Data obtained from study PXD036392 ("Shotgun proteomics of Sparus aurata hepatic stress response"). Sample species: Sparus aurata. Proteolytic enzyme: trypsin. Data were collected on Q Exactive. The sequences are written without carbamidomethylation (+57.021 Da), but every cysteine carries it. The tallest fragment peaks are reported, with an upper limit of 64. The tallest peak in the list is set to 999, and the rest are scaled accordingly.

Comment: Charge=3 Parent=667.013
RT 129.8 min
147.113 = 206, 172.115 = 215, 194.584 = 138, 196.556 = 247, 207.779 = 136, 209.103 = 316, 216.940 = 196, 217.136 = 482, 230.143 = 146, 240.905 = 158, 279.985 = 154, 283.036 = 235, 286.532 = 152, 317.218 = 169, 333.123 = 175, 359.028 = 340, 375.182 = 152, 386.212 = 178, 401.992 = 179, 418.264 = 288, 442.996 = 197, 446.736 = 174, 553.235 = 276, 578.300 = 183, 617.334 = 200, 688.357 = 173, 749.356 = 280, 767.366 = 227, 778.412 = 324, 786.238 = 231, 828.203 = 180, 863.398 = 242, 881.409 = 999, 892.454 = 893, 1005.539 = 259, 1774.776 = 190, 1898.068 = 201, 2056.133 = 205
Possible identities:
- AHGTGELTNLLNSICTAVK (confident)
Modified residues: only the fixed ones; Matched intensity: 51%; Protein's organism: Sparus aurata; Neutral mass: 1998.017 Da; Residues the ladder does not order: A1-H2, G3-E6, L7-T8, S13-I14, A17-V18
Fragment ions: 147.113: y1; 209.103: b2; 317.218: y3; 333.123: int. CTA; 375.182: b8-H2O++; 418.264: y4; 553.235: b6; 578.300: y5; 749.356: b8-H2O; 767.366: b8; 778.412: y7; 863.398: b9-H2O; 881.409: b9; 892.454: y8; 1005.539: y9